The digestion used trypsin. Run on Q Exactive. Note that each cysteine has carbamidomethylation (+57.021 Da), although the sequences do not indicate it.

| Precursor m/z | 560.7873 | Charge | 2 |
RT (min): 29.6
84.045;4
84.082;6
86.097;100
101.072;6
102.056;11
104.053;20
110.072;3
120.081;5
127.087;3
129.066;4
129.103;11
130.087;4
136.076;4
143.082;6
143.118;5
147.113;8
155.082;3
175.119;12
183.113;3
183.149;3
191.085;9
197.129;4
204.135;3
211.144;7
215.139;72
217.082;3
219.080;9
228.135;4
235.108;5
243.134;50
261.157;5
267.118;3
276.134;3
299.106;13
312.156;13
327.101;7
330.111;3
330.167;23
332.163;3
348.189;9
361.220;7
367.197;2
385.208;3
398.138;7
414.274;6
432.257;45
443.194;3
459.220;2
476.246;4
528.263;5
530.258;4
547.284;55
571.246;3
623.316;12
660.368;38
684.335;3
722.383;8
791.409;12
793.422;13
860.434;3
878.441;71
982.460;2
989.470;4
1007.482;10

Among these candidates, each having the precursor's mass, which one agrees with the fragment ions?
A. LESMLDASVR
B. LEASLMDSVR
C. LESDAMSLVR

Option: A; peptide: LESMLDASVR. The number of matched b and y ions is 10 for A, 6 for B and 6 for C.

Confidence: secure, 99%
Peak identities: imm L/I 86.097, a2 215.139, y8 878.441, y5 547.284, b2 243.134, y4 432.257, y6 660.368, b3 330.167, imm M 104.053, b3-H2O 312.156, y7 791.409, y1 175.119, imm E 102.056, y9 1007.482, int(SM-CO) 191.085, int(SM) 219.080, y3 361.220, y9-H2O 989.470, imm E-H2O 84.045, y5-NH3 530.258, y8-H2O 860.434, b4-H2O 443.194, int(ES) 217.082, int(SML) 332.163